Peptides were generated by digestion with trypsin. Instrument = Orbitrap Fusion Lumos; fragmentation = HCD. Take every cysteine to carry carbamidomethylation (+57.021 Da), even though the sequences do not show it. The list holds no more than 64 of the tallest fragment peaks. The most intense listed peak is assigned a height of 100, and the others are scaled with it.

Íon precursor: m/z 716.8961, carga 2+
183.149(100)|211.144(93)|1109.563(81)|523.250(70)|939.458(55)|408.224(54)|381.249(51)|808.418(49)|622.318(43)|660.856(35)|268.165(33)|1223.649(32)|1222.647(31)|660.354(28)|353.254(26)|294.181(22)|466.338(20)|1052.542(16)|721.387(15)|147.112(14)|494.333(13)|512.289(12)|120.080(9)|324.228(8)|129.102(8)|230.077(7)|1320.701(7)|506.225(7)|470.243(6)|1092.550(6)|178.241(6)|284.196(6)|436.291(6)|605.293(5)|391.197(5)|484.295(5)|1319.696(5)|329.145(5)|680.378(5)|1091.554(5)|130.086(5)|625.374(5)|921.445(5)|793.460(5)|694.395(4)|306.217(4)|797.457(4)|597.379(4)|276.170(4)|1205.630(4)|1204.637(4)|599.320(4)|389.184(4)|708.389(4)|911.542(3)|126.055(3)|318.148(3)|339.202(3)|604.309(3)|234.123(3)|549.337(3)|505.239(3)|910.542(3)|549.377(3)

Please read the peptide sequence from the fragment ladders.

The precursor at m/z 716.8961 with charge 2+ has a neutral mass of 1431.778 Da.

Reading the y ions from the C-terminus, with water plus a proton (19.018) as the start:
y1 147.112: +128.094 = K
y2 294.181: +147.069 = F
y3 408.224: +114.043 = N
y4 523.250: +115.026 = D
y5 622.318: +99.068 = V
y6 721.387: +99.069 = V
y7 808.418: +87.031 = S
y8 939.458: +131.040 = M
y9 1052.542: +113.084 = L/I
y10 1109.563: +57.021 = G
y11 1222.647: +113.084 = L/I
y12 1319.696: +97.049 = P
Last y ion to whole peptide (MH+): 113.09 = L/I

Reading the b ions from the N-terminus, with a proton (1.007) as the start:
b2 211.144: +210.137 = possibly L/I + P
b3 324.228: +113.084 = L/I
b4 381.249: +57.021 = G
b5 494.333: +113.084 = L/I
b6 625.374: +131.041 = M
b? 910.542: +285.168 = an open gap

Result: LPIGLMSVVDNFK, 1431.780 Da (calculated). The mass differences alone cannot distinguish L from I.

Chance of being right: 99%
What each peak is: 147.112: y1, 294.181: y2, 408.224: y3, 523.250: y4, 622.318: y5, 721.387: y6, 808.418: y7, 939.458: y8, 1052.542: y9, 1109.563: y10, 1222.647: y11, 1319.696: y12, 660.354: y12++, 211.144: b2, 324.228: b3, 381.249: b4, 494.333: b5, 625.374: b6, 910.542: b9, 129.102: y1-H2O, 130.086: y1-NH3, 276.170: y2-H2O, 391.197: y3-NH3, 505.239: y4-H2O, 506.225: y4-NH3, 604.309: y5-H2O, 605.293: y5-NH3, 921.445: y8-H2O, 1091.554: y10-H2O, 1204.637: y11-H2O, 1205.630: y11-NH3, 306.217: b3-H2O, 694.395: b7-H2O, 793.460: b8-H2O, 183.149: a2, 353.254: a4, 466.338: a5, 597.379: a6, 708.389: parent-NH3++, 230.077: int(DN), 268.165: int(PIG), 284.196: int(IGL), 318.148: int(MSV), 329.145: int(VDN), 389.184: int(GLMS), 512.289: int(PIGLM), 599.320: int(PIGLMS), 120.080: imm(F), 660.856: y12++ isotope, 911.542: b9 isotope, 1092.550: y10-H2O isotope, 1223.649: y11 isotope, 1320.701: y12 isotope